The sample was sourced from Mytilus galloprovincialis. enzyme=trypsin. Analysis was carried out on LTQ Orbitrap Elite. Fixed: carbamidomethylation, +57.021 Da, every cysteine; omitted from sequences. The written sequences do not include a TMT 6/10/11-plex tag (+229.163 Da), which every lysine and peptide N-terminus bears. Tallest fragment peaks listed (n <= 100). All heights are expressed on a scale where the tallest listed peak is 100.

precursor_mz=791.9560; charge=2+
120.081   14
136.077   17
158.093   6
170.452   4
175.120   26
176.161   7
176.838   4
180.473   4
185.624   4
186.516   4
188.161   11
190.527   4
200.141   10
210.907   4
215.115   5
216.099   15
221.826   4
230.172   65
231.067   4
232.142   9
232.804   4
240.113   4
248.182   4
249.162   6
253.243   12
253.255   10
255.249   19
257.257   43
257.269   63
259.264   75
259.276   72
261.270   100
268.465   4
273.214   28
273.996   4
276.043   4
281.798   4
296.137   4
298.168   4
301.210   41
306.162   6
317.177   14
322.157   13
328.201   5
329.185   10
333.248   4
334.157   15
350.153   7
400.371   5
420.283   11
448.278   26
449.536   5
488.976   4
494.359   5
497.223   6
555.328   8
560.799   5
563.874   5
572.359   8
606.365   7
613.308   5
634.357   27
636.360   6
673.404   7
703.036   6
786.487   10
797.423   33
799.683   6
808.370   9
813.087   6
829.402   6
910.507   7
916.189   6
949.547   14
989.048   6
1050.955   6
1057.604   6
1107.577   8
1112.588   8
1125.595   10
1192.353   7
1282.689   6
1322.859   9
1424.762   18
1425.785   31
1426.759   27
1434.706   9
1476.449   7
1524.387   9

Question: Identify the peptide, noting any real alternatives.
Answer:
#1 AFWYLTNIIGR	high, 99%

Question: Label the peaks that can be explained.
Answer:
120.081  immonium F
136.077  immonium Y
158.093  y(1)-NH3
175.120  y(1)
215.115  y(2)-NH3
230.172  cleaved tag
232.142  y(2)
273.214  a(1)
301.210  b(1)
328.201  y(3)-NH3
329.185  internal LTN
420.283  a(2)
448.278  b(2)
497.223  internal FWY
555.328  y(5)-NH3
572.359  y(5)
606.365  a(3)
634.357  b(3)
673.404  y(6)
786.487  y(7)
797.423  b(4)
910.507  b(5)
949.547  y(8)
1107.577  b(7)-H2O
1125.595  b(7)
1282.689  y(10)